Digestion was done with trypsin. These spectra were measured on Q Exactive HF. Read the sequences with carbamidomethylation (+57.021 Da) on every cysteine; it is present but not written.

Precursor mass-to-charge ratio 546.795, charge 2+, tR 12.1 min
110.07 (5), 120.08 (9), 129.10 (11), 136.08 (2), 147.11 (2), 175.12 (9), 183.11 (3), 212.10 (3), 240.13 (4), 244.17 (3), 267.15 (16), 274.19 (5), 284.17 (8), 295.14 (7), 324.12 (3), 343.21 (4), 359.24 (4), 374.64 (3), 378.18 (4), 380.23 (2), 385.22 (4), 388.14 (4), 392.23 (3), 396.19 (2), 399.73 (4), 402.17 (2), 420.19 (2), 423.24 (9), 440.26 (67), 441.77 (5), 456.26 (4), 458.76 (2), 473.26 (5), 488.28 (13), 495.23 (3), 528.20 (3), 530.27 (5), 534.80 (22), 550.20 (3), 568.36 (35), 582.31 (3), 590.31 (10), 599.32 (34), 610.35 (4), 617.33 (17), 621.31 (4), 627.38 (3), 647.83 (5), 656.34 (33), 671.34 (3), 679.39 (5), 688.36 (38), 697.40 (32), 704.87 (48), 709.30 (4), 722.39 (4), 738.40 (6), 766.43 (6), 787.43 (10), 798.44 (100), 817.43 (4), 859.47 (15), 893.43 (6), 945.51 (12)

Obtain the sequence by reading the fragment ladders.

Converting the precursor at m/z 546.795 (2+) to neutral mass gives 1091.575 Da.

y-ion ladder, read starting at the C-terminus, from H2O plus a proton (19.018):
y1 175.12: +156.10 = R
y3 343.21: +168.09 = a gap consistent with A + P
y4 440.26: +97.05 = P
y5 568.36: +128.10 = K
y6 697.40: +129.04 = E
y7 798.44: +101.04 = T
y8 945.51: +147.07 = F
Difference between MH+ and the last y ion: 147.07 = F

b series, N-terminal end first, starting from the mass of a proton (1.007):
b2 295.14: +294.13 = a mass that would fit F + F
b3 396.19: +101.05 = T

What the steps support is FFTEKP{168.09}R; they leave the rest open.

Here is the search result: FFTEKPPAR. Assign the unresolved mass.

Gap 168.09 -> PA (168.090)
Whole peptide: calculated 1091.576 Da, measured 1091.575.

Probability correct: 99%
Peak identities: 175.12 -> y(1) | 343.21 -> y(3) | 440.26 -> y(4) | 568.36 -> y(5) | 697.40 -> y(6) | 798.44 -> y(7) | 399.73 -> y(7)²⁺ | 945.51 -> y(8) | 473.26 -> y(8)²⁺ | 295.14 -> b(2) | 396.19 -> b(3) | 423.24 -> y(4)-NH3 | 679.39 -> y(6)-H2O | 378.18 -> b(3)-H2O | 267.15 -> a(2) | 120.08 -> imm F